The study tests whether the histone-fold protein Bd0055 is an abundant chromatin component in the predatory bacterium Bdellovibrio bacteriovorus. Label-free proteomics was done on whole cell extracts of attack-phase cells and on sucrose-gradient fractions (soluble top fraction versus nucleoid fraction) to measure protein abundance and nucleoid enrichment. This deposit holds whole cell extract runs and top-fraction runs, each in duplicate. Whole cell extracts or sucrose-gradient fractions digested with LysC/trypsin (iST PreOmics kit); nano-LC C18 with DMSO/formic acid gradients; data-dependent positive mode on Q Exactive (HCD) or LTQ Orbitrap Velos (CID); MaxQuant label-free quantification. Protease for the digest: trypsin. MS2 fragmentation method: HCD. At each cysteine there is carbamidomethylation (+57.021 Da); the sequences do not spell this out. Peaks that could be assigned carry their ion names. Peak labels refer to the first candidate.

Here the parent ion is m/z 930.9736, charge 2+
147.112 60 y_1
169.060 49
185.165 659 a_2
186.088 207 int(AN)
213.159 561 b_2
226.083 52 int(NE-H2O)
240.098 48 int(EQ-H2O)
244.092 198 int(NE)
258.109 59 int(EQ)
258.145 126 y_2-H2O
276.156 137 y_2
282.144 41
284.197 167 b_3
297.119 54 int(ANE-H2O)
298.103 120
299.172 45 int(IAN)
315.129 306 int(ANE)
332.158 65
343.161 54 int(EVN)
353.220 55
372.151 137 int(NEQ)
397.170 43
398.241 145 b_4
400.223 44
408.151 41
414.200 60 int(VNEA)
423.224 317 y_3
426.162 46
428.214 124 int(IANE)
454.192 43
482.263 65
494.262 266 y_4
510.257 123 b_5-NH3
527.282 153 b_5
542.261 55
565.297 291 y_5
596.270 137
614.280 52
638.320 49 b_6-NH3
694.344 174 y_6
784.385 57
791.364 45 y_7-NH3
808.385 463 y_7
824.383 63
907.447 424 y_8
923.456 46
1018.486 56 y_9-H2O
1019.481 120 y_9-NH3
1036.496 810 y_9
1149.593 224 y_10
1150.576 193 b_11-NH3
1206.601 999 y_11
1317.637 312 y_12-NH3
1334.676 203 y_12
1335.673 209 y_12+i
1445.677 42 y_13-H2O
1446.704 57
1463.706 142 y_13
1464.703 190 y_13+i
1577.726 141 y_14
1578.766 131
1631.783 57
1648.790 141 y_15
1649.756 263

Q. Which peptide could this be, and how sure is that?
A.
1) VIANEQGIEVNEAAFEK, confident, 99%

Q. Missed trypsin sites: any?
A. It has none.

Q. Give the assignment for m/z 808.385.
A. Identity of m/z 808.385: y_7 - the last 7 residues (NEAAFEK), charge 1+.